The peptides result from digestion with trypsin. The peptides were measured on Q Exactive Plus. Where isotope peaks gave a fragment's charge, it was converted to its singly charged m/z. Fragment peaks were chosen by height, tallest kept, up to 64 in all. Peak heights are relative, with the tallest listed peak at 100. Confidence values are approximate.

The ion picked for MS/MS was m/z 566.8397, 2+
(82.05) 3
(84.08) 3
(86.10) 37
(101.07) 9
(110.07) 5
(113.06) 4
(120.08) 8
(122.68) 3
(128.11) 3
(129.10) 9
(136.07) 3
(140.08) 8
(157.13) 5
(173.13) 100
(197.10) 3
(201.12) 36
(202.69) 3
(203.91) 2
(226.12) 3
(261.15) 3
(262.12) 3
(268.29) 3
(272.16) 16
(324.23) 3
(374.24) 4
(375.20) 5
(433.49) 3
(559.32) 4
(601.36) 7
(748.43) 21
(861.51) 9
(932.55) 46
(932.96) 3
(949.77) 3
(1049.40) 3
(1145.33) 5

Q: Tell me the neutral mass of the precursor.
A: In daltons, 1131.665, from (m/z − 1.00728) × 2.

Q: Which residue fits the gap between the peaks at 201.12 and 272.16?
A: The residue matching the gap of 71.04 is alanine (A), residue mass 71.04.

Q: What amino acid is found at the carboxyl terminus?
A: That is lysine (K).

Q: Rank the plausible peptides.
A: TVALFNLLNK
Reliability: 0.99

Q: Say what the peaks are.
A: 261.15: y2 | 374.24: y3 | 601.36: y5 | 748.43: y6 | 861.51: y7 | 932.55: y8 | 201.12: b2 | 272.16: b3 | 129.10: y1-H2O | 173.13: a2 | 262.12: internal FN | 375.20: internal LFN | 84.08: imm(K-NH3) | 86.10: imm(L/I) | 120.08: imm(F)

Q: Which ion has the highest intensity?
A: The identity of the m/z 173.13 peak is a2: the first 2 residues (TV), charge 1+, minus CO.

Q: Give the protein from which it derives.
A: TonB-dependent receptor (BKM63_15685, A0A1J7CN98), residues 241 to 250.